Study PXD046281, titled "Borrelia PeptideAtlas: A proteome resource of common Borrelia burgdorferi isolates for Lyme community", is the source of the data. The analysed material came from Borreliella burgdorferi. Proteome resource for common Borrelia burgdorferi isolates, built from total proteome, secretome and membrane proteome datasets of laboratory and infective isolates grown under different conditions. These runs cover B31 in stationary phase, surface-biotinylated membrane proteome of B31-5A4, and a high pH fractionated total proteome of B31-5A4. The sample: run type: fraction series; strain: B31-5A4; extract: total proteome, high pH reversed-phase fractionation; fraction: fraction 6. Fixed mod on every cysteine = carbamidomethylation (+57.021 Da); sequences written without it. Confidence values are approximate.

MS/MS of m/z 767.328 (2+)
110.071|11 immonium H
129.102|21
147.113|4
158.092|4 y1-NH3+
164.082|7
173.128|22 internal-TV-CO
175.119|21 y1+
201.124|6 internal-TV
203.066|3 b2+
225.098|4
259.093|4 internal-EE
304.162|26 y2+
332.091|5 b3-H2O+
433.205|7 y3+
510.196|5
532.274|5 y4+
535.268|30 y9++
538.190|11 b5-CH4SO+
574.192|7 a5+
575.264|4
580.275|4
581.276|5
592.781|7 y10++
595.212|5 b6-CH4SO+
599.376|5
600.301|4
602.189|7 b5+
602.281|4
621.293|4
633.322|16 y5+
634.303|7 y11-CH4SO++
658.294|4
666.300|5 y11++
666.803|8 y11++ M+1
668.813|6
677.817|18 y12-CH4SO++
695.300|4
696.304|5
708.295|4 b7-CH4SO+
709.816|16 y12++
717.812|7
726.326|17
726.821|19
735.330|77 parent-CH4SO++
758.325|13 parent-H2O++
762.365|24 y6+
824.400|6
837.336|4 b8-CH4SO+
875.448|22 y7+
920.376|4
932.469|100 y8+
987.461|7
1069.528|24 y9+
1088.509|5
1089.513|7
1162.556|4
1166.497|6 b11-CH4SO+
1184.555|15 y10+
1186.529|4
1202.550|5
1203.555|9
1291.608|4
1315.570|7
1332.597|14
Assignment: N[Deamidated]SM[Oxidation]DHGLETVEER (prob. 0.99)
Modifications: deamidation on N1 and oxidation on M3; Molecular formula: C60H96N18O27S; Share of listed intensity explained: 72%; Cleavages seen: 12 of 12; Residues the ladder does not order: none